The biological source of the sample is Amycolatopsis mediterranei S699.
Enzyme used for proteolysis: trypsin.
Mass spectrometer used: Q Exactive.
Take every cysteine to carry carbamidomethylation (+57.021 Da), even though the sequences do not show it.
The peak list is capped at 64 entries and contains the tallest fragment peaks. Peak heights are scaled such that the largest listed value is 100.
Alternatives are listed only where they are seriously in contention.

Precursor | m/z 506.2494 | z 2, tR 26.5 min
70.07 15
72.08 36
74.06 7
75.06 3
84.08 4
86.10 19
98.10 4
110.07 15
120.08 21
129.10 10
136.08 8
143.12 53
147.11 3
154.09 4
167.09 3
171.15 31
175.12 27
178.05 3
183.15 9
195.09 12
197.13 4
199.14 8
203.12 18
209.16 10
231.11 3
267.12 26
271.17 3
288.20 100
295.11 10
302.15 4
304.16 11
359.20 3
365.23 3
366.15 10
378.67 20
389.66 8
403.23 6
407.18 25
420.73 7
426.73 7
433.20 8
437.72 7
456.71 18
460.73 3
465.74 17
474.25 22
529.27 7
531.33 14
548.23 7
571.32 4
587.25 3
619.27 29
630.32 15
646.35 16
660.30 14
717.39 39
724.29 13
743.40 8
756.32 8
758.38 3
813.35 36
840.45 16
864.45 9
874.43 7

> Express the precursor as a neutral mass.
1010.484 Da, from (m/z − 1.00728) × 2.

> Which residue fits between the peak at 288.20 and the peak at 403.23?
The gap equals 115.03 and corresponds to aspartate (D), which has a residue mass of 115.03.

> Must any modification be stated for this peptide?
Yes. On the peptide: oxidation on M1.

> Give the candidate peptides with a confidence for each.
M[Oxidation]FADKDLR
Confidence: 99%

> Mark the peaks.
| m/z | ion |
|---|---|
| 84.08 | imm. K-NH3 |
| 86.10 | imm. L/I |
| 120.08 | imm. F |
| 175.12 | y1 |
| 231.11 | b2-CH4SO |
| 267.12 | a2 |
| 271.17 | y2-NH3 |
| 288.20 | y2 |
| 295.11 | b2 |
| 302.15 | b3-CH4SO |
| 359.20 | y6 2+ |
| 366.15 | b3 |
| 403.23 | y3 |
| 474.25 | precursor-CH4SO 2+ |
| 531.33 | y4 |
| 646.35 | y5 |
| 660.30 | b6-CH4SO |
| 717.39 | y6 |
| 724.29 | b6 |
| 864.45 | y7 |